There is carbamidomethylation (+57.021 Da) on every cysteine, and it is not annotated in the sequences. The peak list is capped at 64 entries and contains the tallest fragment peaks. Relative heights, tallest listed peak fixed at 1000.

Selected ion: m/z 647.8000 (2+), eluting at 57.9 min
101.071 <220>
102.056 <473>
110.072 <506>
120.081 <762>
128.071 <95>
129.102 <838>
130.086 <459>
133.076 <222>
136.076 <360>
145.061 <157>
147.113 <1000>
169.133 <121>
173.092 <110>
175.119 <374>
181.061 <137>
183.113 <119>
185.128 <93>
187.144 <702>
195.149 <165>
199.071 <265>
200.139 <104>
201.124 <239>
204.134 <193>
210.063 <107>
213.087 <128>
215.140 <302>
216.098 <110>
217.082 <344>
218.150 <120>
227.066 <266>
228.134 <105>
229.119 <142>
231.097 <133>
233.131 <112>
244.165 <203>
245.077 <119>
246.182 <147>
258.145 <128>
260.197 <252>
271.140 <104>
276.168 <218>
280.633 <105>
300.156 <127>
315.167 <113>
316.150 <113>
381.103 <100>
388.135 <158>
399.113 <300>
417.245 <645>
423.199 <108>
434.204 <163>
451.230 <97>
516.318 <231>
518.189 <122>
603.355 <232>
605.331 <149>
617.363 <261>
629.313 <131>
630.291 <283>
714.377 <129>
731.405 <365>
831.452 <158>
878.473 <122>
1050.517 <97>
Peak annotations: 147.11 is y1, 129.10 is y1-18, 120.08 is imm(F), 417.25 is y4, 102.06 is a1, 130.09 is y1-17, 731.41 is y7, 217.08 is a2, 399.11 is b4-18, 227.07 is b2-18, 617.36 is y6, 516.32 is y5, 246.18 is y2, 714.38 is y7-17, 258.15 is int(TVG), 878.47 is y8, 245.08 is b2, 315.17 is int(NTV), 271.14 is int(VGN), 1050.52 is y10
Call: EDDGFNTVGNVK
Estimated confidence: 99%
Chemical formula: C54H83N15O22
Share of listed intensity explained: 46%
Bonds covered: 8 of 11
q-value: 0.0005

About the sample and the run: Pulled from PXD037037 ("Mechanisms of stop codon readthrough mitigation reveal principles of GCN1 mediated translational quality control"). The study covers Caenorhabditis elegans and Homo sapiens. Enzyme used for proteolysis: trypsin. Acquired on Q Exactive HF with HCD.